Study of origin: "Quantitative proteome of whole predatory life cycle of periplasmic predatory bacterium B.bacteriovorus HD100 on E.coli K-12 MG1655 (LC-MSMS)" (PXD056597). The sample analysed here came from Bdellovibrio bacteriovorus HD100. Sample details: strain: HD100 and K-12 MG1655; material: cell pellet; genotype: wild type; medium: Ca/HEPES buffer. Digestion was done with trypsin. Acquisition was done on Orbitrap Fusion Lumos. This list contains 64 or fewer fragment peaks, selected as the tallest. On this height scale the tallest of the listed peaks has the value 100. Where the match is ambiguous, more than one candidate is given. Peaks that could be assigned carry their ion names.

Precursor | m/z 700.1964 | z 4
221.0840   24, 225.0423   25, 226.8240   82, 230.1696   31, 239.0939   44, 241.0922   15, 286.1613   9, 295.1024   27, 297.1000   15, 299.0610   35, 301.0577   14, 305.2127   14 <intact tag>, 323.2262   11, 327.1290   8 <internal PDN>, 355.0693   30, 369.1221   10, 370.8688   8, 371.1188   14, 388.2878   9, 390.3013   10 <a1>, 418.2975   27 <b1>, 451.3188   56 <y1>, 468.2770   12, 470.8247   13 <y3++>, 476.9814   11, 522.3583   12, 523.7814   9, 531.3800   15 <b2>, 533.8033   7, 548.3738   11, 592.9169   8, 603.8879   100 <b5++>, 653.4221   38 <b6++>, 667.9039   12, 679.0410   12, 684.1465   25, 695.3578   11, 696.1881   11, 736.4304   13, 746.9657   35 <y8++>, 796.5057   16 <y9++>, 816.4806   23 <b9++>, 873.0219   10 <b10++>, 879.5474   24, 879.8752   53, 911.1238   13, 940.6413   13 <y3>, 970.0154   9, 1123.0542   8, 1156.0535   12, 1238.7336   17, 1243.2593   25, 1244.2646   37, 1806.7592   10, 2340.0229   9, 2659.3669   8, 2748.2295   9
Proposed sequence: [+304.2071]-IIK[+304.2071]QDVPDNLIGK[+304.2071]K[+304.2071] [very strong, 99%]
Modifications: a TMTpro tag on the N-terminus, a TMTpro tag on K3, a TMTpro tag on K13 and a TMTpro tag on K14 | Elemental formula: C103[13C]28H225N23[15N]8O33 | Error: -0.7 ppm | Share of listed intensity explained: 32% | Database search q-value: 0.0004 | Protein match: Chaperone protein ClpB (clpB, Q6MIV0) | Location: 219-232 | Organism: Bdellovibrio bacteriovorus | Measured neutral mass: 2796.756 Da